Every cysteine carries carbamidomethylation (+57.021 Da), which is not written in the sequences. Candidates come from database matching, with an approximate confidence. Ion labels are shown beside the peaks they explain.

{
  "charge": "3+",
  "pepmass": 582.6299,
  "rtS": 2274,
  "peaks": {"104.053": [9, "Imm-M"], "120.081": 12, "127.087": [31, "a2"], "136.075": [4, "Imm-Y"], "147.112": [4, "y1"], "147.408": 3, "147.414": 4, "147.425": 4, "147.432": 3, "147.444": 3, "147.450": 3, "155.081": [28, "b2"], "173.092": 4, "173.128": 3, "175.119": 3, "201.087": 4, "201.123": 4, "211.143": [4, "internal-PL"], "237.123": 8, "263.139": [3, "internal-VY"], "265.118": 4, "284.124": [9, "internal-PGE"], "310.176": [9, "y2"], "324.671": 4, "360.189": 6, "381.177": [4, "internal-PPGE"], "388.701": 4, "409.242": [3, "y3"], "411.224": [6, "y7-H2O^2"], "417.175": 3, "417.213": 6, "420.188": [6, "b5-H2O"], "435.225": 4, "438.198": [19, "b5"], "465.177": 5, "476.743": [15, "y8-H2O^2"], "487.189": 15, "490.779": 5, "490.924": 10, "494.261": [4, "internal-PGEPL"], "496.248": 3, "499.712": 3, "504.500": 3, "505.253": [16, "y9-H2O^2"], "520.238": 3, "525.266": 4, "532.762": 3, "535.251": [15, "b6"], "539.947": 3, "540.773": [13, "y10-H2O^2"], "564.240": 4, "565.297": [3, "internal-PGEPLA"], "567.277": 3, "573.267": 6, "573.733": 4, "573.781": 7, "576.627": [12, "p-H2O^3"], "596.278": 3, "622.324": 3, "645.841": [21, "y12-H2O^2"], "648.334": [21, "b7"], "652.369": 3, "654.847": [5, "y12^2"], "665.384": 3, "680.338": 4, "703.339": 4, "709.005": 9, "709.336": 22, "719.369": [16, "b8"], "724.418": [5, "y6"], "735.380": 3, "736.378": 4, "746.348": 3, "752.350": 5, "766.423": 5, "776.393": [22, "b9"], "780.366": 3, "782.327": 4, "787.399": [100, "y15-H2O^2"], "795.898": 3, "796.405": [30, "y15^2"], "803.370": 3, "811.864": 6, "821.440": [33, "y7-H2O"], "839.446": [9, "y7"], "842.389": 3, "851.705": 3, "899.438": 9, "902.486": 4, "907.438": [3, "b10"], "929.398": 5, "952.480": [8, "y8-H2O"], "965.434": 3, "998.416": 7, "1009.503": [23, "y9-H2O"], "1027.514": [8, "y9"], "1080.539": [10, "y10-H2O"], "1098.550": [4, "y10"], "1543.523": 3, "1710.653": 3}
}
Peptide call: GPPGEPLAGMDTTLVYK (high, 98%)
Modifications: none
Monoisotopic mass: 1744.8706 Da
Matched intensity: 64%
Bonds covered: 11 of 16

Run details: Conditions of this sample: run type: standard. How were the ions fragmented? By HCD. No biological sample was used; the peptides were synthesised.